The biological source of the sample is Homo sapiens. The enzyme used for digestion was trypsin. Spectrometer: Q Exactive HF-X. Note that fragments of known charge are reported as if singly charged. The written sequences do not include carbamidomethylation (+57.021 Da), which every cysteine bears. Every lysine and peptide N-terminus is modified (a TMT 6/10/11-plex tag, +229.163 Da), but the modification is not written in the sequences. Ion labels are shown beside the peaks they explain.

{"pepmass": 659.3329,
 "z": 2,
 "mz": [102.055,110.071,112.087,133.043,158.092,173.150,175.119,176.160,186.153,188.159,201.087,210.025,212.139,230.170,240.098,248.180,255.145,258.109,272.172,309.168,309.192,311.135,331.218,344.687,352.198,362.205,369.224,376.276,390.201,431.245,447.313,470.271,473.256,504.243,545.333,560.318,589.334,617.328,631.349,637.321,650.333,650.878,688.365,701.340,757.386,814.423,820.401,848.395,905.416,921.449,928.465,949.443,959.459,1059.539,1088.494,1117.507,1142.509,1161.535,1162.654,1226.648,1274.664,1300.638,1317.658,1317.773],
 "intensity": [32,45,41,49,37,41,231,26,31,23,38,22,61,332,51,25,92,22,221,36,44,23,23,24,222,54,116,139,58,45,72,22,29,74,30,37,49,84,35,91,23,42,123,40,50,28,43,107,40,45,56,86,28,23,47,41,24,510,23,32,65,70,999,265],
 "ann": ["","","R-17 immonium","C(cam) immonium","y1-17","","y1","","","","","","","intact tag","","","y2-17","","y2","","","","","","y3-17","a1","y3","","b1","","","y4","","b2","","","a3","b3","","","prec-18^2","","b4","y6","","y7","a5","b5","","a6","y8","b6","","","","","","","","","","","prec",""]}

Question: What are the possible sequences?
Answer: CNLACTPPR 0.99

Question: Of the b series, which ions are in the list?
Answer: b1, b2, b3, b4, b5 and b6.

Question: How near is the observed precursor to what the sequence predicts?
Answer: m/z (calc) = 659.3339; error = -1.5 ppm.

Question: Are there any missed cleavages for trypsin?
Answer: None.

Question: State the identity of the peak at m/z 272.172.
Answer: m/z 272.172: y2, the last 2 residues (PR), charge 1+.